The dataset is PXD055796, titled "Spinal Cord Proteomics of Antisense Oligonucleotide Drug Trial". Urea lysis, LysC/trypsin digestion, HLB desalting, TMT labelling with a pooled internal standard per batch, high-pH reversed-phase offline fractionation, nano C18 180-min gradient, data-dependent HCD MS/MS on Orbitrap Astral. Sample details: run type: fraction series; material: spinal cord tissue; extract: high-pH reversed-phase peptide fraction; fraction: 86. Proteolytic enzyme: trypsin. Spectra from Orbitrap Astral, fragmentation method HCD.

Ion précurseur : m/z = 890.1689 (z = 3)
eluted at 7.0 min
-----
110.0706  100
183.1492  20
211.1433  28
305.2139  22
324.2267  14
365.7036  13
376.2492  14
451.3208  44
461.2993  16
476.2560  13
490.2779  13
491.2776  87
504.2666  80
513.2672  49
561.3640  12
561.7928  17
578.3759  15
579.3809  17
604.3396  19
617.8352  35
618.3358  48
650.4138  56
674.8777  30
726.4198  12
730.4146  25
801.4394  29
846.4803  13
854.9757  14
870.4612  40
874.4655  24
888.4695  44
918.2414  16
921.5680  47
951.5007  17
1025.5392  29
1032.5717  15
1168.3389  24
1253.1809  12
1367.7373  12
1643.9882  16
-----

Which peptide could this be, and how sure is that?
[+304.2071]-ADPAAASHPLLLNGDATVAQK[+304.2071] (confidence 99%)

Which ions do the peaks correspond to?
110.0706 -> imm. H | 183.1492 -> int. PL-28 | 211.1433 -> int. PL | 305.2139 -> whole tag | 324.2267 -> int. PLL | 376.2492 -> b1 | 451.3208 -> y1 | 491.2776 -> b2 | 504.2666 -> b8-18^2+ | 513.2672 -> b8^2+ | 561.3640 -> y2-18 | 561.7928 -> b9^2+ | 579.3809 -> y2 | 604.3396 -> y9^2+ | 618.3358 -> b10^2+ | 650.4138 -> y3 | 674.8777 -> b11^2+ | 730.4146 -> b5 | 801.4394 -> b6 | 870.4612 -> b7-18 | 874.4655 -> b15^2+ | 888.4695 -> b7 | 921.5680 -> y6 | 951.5007 -> b17-18^2+ | 1025.5392 -> b8 | 1032.5717 -> y18-17^2+ | 1643.9882 -> y13

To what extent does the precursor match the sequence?
Computed m/z 890.1686, giving +0.3 ppm error.